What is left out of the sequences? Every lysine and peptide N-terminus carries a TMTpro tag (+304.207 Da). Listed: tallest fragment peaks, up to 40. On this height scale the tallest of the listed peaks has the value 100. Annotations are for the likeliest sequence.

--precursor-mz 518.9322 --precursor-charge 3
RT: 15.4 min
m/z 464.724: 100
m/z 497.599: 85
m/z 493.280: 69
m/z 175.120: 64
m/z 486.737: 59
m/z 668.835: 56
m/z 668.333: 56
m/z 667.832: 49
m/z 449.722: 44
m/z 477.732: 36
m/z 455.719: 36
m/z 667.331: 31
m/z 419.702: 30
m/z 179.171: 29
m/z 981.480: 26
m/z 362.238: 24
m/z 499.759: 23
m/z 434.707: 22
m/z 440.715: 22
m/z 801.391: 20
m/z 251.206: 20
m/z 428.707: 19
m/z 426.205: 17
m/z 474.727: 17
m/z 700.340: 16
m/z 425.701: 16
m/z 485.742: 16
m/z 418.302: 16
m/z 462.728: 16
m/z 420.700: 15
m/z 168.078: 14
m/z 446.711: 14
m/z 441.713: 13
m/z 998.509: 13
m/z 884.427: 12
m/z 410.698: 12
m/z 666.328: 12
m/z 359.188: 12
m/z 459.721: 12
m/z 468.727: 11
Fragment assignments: prec-CH4SO^3 (497.599) | b2 (493.280) | y1 (175.120) | b1 (362.238) | y6-NH3 (801.391) | y5-NH3 (700.340) | y5^2 (359.188)
Likeliest peptide: GMPM[Oxidation]TEEQRR 0.85
Mass error: +8.5 ppm
Share of listed intensity explained: 25%
Protein match: Neurobeachin (Nbea, Q9EPN1)
Protein positions: 1299-1308
Observed mass: 1553.775 Da

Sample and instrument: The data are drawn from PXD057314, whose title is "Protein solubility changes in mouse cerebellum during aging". This one is from Mus musculus. Protease used: trypsin. MS2 spectra: HCD, acquired on Orbitrap Exploris 480.